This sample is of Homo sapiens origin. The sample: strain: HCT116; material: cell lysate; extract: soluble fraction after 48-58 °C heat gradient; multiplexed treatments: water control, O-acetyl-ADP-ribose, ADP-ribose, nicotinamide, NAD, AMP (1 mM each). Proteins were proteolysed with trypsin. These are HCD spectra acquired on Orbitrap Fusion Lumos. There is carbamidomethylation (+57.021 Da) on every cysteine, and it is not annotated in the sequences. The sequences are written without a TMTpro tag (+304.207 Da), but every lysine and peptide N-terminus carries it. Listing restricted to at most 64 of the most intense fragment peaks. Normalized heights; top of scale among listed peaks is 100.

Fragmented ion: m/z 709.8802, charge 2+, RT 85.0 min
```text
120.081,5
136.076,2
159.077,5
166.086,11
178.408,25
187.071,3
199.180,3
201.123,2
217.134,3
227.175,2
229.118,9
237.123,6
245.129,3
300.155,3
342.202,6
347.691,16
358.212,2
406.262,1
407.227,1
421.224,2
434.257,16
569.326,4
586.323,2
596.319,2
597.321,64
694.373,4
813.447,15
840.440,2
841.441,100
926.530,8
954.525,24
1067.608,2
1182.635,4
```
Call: EYPFILDAF [firm, 99%]
Mods: only the fixed ones
Calculated monoisotopic mass: 1417.7454 Da
Mass error: +0.3 ppm
Precursor neutral mass: 1417.746 Da
Specificity: one end was not made by the enzyme
Order not shown by the fragments: none
Fragment ions:
| m/z | ion |
|---|---|
| 166.086 | y1 |
| 237.123 | y2 |
| 434.257 | b1 |
| 597.321 | b2 |
| 694.373 | b3 |
| 841.441 | b4 |
| 954.525 | b5 |
| 1067.608 | b6 |
| 1182.635 | b7 |
| 406.262 | a1 |
| 569.326 | a2 |
| 813.447 | a4 |
| 926.530 | a5 |
| 159.077 | int DA-CO |
| 187.071 | int DA |
| 199.180 | int IL-CO |
| 201.123 | int LD-CO |
| 217.134 | int PF-CO |
| 227.175 | int IL |
| 229.118 | int LD |
| 245.129 | int PF |
| 300.155 | int LDA |
| 342.202 | int ILD |
| 358.212 | int PFI |
| 586.323 | int PFILD |
| 120.081 | immonium F |
| 136.076 | immonium Y |